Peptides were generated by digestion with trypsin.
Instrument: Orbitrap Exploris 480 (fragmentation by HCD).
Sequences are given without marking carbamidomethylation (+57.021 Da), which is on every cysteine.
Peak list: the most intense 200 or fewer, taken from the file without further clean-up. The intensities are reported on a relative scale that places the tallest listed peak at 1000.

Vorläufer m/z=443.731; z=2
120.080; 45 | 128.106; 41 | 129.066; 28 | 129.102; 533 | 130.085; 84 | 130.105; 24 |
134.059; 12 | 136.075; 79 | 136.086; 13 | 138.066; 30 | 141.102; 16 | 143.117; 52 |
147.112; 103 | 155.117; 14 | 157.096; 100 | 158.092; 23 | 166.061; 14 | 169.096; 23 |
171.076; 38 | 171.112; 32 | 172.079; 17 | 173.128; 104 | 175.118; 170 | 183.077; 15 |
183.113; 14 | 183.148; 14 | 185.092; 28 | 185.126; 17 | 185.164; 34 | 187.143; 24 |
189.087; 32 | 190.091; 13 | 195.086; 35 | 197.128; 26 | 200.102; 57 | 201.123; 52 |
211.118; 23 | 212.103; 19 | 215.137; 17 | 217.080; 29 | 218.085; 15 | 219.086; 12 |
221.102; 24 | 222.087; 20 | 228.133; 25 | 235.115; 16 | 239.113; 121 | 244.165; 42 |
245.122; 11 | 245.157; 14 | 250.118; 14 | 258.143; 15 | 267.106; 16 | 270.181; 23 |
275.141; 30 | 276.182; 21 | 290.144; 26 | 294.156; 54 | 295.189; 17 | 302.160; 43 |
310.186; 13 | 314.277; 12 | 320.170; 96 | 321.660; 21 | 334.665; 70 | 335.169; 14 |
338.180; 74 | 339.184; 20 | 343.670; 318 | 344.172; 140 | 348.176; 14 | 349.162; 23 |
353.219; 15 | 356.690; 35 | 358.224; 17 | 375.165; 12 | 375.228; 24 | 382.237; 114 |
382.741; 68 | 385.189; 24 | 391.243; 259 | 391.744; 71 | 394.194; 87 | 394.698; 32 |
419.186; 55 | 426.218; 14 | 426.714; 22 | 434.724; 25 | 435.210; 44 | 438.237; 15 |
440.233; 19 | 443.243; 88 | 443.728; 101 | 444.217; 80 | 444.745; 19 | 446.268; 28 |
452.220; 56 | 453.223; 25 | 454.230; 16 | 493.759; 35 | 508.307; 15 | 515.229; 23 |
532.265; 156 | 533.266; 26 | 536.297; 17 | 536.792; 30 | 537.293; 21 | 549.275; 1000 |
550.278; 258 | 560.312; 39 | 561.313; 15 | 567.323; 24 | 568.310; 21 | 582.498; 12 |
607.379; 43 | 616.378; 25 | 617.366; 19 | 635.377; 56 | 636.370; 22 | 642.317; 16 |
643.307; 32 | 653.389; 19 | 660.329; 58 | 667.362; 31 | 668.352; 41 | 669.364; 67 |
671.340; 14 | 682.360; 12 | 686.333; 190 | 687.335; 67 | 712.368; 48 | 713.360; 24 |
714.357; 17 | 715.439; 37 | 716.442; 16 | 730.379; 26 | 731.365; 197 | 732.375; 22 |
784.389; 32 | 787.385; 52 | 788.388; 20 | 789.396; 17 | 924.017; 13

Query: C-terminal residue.
R, arginine.

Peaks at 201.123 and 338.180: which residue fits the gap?
The step is 137.057; histidine (H) has residue mass 137.059 and matches it.

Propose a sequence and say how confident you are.
VTHPNYR
P(correct): 98%

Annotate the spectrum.
549.275 = b5, 343.670 = y5++, 550.278 = b5 iso1, 686.333 = y5, 175.118 = y1, 344.172 = y5++ iso1, 173.128 = a2, 443.728 = prec++, 320.170 = b3-H2O, 394.194 = y6++, 136.075 = imm. Y, 338.180 = b3, 687.335 = y5 iso1, 452.220 = y3, 787.385 = y6, 201.123 = b2, 435.210 = prec-NH3++, 394.698 = y6++ iso1, 275.141 = b5++, 434.724 = prec-H2O++, 453.223 = y3 iso1, 385.189 = y6-H2O++, 158.092 = y1-NH3, 349.162 = int HPN, 788.388 = y6 iso1, 339.184 = b3 iso1, 789.396 = y6 iso2, 454.230 = y3 iso2, 183.113 = b2-H2O, 310.186 = a3, 375.165 = int PNY

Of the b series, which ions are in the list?
b2, b3 and b5.

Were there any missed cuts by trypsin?
No site was missed.

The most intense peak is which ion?
The peak at m/z 549.275 is assigned to b5, which represents the first 5 residues (VTHPN), charge 1+.